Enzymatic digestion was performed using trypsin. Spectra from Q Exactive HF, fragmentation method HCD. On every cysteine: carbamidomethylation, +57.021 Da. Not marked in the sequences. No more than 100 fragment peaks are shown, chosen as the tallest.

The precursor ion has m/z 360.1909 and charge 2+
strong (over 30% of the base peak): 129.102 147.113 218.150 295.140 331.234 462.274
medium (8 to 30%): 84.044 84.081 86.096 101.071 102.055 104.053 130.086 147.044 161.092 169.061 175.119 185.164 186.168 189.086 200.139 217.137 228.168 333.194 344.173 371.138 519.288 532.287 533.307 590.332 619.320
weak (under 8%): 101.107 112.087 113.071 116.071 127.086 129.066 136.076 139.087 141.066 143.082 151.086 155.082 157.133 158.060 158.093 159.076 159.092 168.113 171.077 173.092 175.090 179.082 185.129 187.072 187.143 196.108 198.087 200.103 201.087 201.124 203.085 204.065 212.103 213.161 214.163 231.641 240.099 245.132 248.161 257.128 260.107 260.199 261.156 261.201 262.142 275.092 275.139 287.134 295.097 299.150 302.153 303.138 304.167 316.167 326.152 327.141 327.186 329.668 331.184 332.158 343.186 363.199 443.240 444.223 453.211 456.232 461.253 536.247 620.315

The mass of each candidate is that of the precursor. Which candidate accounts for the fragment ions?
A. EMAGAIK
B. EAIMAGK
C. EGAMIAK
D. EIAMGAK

Answer: C

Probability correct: 0.99
Peak annotations: 147.113 -> y1; 218.150 -> y2; 331.234 -> y3; 462.274 -> y4; 231.641 -> y4^2; 533.307 -> y5; 590.332 -> y6; 187.072 -> b2; 129.102 -> y1-H2O; 130.086 -> y1-NH3; 200.139 -> y2-H2O; 201.124 -> y2-NH3; 169.061 -> b2-H2O; 240.099 -> b3-H2O; 371.138 -> b4-H2O; 102.055 -> a1; 159.076 -> a2; 101.071 -> GA-CO internal; 129.066 -> GA internal; 157.133 -> IA-CO internal; 175.090 -> AM-CO internal; 185.129 -> IA internal; 203.085 -> AM internal; 217.137 -> MI-CO internal; 245.132 -> MI internal; 260.107 -> GAM internal; 316.167 -> AMI internal; 84.044 -> Imm-E-H2O; 84.081 -> Imm-K-NH3; 86.096 -> Imm-L/I; 101.107 -> Imm-K; 104.053 -> Imm-M